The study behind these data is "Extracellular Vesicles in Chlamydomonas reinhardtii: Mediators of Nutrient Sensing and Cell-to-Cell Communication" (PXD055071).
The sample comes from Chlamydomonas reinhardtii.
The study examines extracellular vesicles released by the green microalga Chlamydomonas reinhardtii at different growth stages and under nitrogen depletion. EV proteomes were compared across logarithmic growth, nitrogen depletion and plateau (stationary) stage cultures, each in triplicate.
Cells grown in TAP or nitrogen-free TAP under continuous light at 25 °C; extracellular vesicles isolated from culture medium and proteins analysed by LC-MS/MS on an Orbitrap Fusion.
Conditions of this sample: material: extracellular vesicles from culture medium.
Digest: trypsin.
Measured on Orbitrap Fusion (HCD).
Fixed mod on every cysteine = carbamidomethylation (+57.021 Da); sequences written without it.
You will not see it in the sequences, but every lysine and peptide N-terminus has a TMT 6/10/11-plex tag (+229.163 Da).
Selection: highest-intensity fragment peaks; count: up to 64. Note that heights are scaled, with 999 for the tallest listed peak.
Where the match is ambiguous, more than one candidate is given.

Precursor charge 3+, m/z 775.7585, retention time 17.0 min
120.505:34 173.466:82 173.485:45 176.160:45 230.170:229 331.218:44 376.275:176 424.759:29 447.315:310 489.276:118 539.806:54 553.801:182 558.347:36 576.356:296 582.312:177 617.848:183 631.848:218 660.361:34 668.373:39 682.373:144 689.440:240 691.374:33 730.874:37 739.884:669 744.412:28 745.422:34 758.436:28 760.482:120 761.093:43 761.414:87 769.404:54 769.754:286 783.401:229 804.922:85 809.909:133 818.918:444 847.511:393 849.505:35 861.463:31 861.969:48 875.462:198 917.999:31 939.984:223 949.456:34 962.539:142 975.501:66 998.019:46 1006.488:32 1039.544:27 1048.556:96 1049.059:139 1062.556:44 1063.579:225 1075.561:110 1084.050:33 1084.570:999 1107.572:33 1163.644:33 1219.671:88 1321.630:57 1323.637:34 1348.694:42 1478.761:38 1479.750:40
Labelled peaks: y1 +K 376.275, y2 +A 447.315, y3 +E 576.356, y4 +L 689.440, y5 +A 760.482, y6 +S 847.511, y7 +D 962.539, y8 +T 1063.579, y10 +GV 1219.671, y14^2 998.019, b1 +T 331.218, b3^2 +CK 424.759, b4^2 +E 489.276, b5^2 +E 553.801, b6^2 +G 582.312, b7^2 +V 631.848, b8^2 +T 682.373, b9 +D 1478.761, b9^2 739.884, b10^2 +S 783.401, b11^2 +A 818.918, b12^2 +L 875.462, b13^2 +E 939.984, b14^2 +A 975.501, y3-H2O 558.347, b9-H2O^2 730.874, b11-H2O^2 809.909, p-H2O^3 769.754, tag ion 230.170
Top hit: TCKEEGVTDSALEAK (99%)
Chemical formula: C90[13C]12H172N21[15N]3O34S; Theoretical neutral mass: 2324.2502 Da; Precursor mass error: +1.5 ppm; Share of listed intensity explained: 66%; Cleavages seen: 13 of 14; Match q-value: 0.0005; Order not shown by the fragments: C2-K3